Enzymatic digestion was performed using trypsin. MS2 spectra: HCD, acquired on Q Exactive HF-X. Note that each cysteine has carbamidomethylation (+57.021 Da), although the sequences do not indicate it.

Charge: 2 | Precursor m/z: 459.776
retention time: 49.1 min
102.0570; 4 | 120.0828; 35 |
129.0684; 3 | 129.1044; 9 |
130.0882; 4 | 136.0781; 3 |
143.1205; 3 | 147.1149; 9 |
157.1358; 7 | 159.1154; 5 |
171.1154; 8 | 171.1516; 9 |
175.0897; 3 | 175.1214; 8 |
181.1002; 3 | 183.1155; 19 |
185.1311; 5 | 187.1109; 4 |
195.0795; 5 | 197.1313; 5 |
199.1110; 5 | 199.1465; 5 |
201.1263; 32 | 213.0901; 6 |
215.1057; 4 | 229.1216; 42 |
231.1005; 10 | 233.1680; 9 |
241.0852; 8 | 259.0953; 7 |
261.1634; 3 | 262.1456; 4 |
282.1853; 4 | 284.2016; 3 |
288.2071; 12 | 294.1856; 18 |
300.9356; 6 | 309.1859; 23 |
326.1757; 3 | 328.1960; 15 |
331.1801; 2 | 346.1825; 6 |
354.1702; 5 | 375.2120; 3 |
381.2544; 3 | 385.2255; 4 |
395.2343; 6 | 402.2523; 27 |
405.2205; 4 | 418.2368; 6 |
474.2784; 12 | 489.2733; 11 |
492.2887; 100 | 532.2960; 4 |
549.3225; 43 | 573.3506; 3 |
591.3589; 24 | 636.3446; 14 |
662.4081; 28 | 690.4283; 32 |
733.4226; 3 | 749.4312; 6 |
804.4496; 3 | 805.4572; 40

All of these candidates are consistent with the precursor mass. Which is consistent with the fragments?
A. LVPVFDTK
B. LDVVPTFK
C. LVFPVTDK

B

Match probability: 0.99
Fragment matches: 120.0828 = immonium F | 129.1044 = y1-H2O | 130.0882 = y1-NH3 | 147.1149 = y1 | 171.1154 = int PT-CO | 171.1516 = int VV-CO | 181.1002 = int PT-H2O | 187.1109 = int DV-CO | 197.1313 = int VP | 199.1110 = int PT | 199.1465 = int VV | 201.1263 = a2 | 215.1057 = int DV | 229.1216 = b2 | 294.1856 = y2 | 346.1825 = int PTF | 395.2343 = y3 | 474.2784 = y4-H2O | 492.2887 = y4 | 573.3506 = y5-H2O | 591.3589 = y5 | 690.4283 = y6 | 805.4572 = y7